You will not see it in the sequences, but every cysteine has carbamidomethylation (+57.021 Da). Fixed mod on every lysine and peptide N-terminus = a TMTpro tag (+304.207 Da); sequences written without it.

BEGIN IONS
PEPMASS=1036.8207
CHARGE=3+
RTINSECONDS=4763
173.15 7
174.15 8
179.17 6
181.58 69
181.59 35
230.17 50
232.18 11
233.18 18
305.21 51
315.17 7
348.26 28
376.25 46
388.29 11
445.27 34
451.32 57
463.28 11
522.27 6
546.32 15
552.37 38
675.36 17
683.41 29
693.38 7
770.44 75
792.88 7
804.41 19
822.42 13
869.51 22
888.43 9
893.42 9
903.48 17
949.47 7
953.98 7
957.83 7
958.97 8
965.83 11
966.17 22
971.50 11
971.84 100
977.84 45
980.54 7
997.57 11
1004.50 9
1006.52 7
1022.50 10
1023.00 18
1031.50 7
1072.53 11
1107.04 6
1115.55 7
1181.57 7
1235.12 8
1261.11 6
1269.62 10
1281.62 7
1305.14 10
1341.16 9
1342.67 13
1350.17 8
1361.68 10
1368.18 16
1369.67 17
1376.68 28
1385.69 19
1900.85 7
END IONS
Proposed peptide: ASTEEVS[Phospho]QERSENS[Phospho]IQVSMTK (speculative, 35%) / ASTEEVS[Phospho]QERS[Phospho]ENSIQVSMTK (speculative, 30%) / AST[Phospho]EEVSQERSENS[Phospho]IQVSMTK (speculative, 10%) / AST[Phospho]EEVS[Phospho]QERSENSIQVSMTK (speculative, 10%)
The peaks do not settle the modification site.
Observed mass: 3107.440 Da
Matched peaks (first sequence): 305.21: intact tag | 315.17: internal-QVS | 348.26: a1 | 376.25: b1 | 445.27: b2-H2O | 451.32: y1 | 463.28: b2 | 546.32: b3-H2O | 552.37: y2 | 675.36: b4-H2O | 683.41: y3 | 693.38: b4 | 770.44: y4 | 804.41: b5-H2O | 822.42: b5 | 869.51: y5 | 903.48: b6-H2O | 980.54: y6-NH3 | 997.57: y6

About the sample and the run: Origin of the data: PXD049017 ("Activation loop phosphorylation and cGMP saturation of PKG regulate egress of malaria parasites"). This sample is of Plasmodium falciparum 3D7 origin. Sample details: strain: 3D7; material: schizonts; treatment: compound 2 for 2 h then washout for 15 min; extract: phosphopeptides (SMOAC TiO2 and Fe-NTA), high pH reversed-phase fraction; tmt mix: PKG-GFP control, pkg T695A and pkg T695E lines (rapamycin treated), 3 biological x 2 technical replicates; fraction: 4. Peptides were produced with trypsin as the protease. Which instrument and fragmentation? Orbitrap Eclipse and HCD.